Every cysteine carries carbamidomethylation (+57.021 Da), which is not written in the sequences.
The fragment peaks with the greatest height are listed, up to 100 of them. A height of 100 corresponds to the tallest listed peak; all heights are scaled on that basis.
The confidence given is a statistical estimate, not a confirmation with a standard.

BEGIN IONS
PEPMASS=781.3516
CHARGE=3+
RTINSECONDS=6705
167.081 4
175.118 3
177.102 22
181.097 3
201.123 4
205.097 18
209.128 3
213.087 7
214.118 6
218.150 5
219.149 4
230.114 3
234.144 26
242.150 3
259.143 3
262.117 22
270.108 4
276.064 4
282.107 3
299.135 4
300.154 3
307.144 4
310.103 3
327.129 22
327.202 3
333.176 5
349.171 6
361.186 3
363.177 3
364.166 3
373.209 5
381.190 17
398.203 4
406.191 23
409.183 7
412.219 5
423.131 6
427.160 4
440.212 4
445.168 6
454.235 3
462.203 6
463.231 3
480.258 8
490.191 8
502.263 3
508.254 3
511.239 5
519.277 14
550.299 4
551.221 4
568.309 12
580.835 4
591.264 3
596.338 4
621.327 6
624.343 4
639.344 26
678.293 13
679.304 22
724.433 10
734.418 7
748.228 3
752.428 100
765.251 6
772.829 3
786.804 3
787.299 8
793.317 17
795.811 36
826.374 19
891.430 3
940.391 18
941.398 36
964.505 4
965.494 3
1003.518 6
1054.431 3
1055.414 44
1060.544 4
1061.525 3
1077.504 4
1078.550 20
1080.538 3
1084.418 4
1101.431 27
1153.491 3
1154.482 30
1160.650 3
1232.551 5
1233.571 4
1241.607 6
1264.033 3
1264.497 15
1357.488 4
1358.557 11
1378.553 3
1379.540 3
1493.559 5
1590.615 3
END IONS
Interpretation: KGPDGLALPN(+0.98)NYCDFCLGDSK
Estimated confidence: 0.80
Alternative assignments: KGPDGLALPNN(+0.98)YCDFCLGDSK (prob. 0.20)
Too few site-determining ions to place the modification firmly.
Source protein: Zinc finger protein ubi-d4 (DPF2, Q92785)
Species: Homo sapiens
Precursor neutral mass: 2341.033 Da
Peak labels (top candidate):
int(PD) 213.087
y2 234.144
int(GLA) 242.150
int(GPD) 270.108
int(CD) 276.064
int(PN(+0.98)N) 327.129
y3 349.171
b4 398.203
y4 406.191
int(CDF) 423.131
int(LPN(+0.98)N) 440.212
y8-H2O 2+ 462.203
int(PN(+0.98)NY) 490.191
y5 519.277
b6-H2O 550.299
y9 2+ 551.221
b6 568.309
b7-H2O 621.327
b7 639.344
y6 679.304
a8 724.433
b8-H2O 734.418
b8 752.428
int(PN(+0.98)NYCD) 765.251
y13-H2O 2+ 786.804
y13-NH3 2+ 787.299
y13 2+ 795.811
y7 826.374
y8 941.398
b10 964.505
b11-H2O 1060.544
b11-NH3 1061.525
b11 1078.550
y9-NH3 1084.418
y9 1101.431
b12 1241.607
y10 1264.497
y11 1378.553
y12 1493.559
y13 1590.615

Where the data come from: Sample: Homo sapiens. Recorded for this sample: strain: K562; treatment: none (nuclear proteome); extract: nuclear extract, FASP digest; method: label-free, SAX fractionation; fraction: SAX pH 3. The protein sample was treated with trypsin for digestion. MS/MS fragmentation: HCD.